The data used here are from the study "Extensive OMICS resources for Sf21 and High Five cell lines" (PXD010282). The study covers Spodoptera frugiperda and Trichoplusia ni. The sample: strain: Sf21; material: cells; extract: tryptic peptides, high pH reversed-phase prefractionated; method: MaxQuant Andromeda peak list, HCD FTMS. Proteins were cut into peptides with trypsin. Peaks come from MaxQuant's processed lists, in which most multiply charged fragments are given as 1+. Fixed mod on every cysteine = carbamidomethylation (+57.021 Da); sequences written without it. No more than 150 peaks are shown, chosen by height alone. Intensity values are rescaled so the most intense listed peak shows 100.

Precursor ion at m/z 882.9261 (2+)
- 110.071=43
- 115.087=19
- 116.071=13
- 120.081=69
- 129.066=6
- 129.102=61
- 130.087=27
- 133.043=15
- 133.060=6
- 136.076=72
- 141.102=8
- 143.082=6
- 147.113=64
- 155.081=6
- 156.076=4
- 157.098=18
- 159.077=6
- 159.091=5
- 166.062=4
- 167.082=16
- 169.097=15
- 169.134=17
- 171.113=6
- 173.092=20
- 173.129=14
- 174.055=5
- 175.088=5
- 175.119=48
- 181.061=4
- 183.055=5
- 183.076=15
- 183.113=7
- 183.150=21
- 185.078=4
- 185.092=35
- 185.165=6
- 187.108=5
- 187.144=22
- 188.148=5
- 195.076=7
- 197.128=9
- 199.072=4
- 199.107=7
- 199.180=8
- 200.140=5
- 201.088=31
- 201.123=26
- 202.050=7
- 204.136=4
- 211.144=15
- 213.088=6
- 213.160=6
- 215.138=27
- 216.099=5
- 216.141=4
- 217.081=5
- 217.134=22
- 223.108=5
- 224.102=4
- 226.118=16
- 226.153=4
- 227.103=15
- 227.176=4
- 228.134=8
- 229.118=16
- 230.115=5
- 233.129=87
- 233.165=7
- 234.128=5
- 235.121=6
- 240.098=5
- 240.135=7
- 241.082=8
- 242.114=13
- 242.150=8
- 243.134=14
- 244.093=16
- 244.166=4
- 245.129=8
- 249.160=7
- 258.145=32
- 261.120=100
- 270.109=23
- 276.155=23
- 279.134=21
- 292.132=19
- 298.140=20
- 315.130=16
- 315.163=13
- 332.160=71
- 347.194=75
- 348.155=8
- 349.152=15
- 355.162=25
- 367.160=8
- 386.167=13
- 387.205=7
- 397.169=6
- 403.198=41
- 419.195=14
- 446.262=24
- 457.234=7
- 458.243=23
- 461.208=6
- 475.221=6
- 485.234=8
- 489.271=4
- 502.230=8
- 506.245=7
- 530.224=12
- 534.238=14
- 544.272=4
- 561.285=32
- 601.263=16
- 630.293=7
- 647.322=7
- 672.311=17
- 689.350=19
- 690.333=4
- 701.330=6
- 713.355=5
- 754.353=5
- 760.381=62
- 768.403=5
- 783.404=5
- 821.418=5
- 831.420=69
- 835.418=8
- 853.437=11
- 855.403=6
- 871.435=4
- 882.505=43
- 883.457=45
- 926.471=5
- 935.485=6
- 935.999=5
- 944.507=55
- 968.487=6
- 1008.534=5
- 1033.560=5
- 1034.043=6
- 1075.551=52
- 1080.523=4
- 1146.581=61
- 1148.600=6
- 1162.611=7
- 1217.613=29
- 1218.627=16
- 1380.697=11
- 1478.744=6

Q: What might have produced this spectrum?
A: EASPYAAMLAAQDVAEK, 99%

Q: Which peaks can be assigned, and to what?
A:
  147.113 y1 +K
  276.155 y2 +E
  347.194 y3 +A
  446.262 y4 +V
  561.285 y5 +D
  689.350 y6 +Q
  760.381 y7 +A
  831.420 y8 +A
  944.507 y9 +L
  1075.551 y10 +M
  1146.581 y11 +A
  1217.613 y12 +A
  1380.697 y13 +Y
  201.088 b2 +EA
  129.102 y1-H2O
  130.087 y1-NH3
  258.145 y2-H2O
  183.076 b2-H2O
  270.109 b3-H2O
  367.160 b4-H2O
  530.224 b5-H2O
  601.263 b6-H2O
  672.311 b7-H2O
  173.092 a2
  315.130 int AQD
  332.160 int PYA
  348.155 int SPY
  386.167 int AAQD
  387.205 int AAML
  403.198 int PYAA
  419.195 int ASPY
  534.238 int PYAAM
  647.322 int PYAAML
  136.076 immonium Y
  1218.627 y12 13C

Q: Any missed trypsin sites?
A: Missed cleavages: none.

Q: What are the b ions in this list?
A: b2.